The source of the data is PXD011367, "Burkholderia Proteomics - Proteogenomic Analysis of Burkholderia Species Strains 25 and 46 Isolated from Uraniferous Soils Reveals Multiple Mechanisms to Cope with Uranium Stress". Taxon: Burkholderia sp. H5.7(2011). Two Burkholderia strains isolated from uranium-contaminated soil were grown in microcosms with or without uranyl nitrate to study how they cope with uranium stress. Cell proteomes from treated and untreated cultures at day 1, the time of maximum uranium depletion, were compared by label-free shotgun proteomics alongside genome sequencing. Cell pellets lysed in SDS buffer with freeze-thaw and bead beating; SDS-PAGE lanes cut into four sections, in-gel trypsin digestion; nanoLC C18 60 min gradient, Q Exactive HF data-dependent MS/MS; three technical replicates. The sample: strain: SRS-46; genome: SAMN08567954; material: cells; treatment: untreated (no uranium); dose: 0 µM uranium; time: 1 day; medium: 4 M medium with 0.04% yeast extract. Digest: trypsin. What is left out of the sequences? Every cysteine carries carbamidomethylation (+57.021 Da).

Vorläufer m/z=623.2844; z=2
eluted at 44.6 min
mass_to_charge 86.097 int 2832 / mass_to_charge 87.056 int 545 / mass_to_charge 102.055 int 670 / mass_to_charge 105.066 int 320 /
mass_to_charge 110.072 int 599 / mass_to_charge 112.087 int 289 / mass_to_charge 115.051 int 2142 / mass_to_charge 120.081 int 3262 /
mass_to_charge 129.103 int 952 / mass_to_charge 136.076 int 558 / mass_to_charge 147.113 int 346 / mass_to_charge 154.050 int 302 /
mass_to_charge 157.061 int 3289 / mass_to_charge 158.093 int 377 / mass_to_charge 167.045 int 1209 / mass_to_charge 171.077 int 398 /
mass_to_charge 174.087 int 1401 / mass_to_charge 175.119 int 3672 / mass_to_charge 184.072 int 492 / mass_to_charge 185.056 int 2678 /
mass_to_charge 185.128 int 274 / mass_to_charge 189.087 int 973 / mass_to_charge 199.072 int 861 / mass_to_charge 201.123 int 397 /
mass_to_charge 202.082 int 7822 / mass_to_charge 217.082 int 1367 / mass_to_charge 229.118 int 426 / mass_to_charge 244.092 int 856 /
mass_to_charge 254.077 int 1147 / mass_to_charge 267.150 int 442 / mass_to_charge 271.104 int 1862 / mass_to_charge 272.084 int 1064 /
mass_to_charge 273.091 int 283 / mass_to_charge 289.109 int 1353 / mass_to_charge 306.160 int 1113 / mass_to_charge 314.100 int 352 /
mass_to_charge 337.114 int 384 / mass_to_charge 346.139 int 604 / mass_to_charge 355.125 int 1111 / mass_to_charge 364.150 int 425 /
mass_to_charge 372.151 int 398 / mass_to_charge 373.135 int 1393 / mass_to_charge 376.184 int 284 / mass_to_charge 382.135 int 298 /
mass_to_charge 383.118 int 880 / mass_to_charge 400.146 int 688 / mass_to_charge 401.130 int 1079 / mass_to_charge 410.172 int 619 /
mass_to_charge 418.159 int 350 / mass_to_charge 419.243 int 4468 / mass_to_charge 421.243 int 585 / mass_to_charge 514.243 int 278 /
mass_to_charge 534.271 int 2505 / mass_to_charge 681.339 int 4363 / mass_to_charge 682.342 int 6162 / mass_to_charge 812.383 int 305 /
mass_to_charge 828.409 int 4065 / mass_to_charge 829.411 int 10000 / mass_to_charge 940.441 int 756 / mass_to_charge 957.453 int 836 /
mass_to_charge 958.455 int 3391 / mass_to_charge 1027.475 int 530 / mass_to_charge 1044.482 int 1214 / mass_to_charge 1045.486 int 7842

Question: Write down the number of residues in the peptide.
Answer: Residue count: 10.

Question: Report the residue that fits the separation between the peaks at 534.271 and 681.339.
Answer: For a gap of 147.068, the match is phenylalanine (F), with residue mass 147.068.

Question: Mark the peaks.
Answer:
- 175.119: y1
- 306.160: y2
- 419.243: y3
- 534.271: y4
- 681.339: y5
- 828.409: y6
- 957.453: y7
- 1044.482: y8
- 202.082: b2
- 418.159: b4
- 158.093: y1-NH3
- 184.072: b2-H2O
- 185.056: b2-NH3
- 271.104: b3-H2O
- 400.146: b4-H2O
- 401.130: b4-NH3
- 174.087: a2
- 189.087: internal-SE-CO
- 199.072: internal-SE-H2O
- 201.123: internal-DL-CO
- 217.082: internal-SE
- 229.118: internal-DL
- 346.139: internal-SEF-H2O
- 364.150: internal-SEF
- 376.184: internal-FDL
- 410.172: internal-FFD
- 86.097: L/I immonium
- 87.056: N immonium
- 102.055: E immonium
- 112.087: R-NH3 immonium
- 120.081: F immonium

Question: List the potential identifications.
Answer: SNSEFFDLMR [secure]

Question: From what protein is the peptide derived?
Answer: Transcription termination factor Rho (rho, A0A081V4G5, Burkholderia cepacia), residues 408 to 417; it is shared, with other genes numbering 1.

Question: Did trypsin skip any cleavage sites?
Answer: None were missed.

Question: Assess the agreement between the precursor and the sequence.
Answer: A theoretical m/z of 623.2821 puts the error at +3.7 ppm.

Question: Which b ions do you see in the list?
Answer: b2 and b4.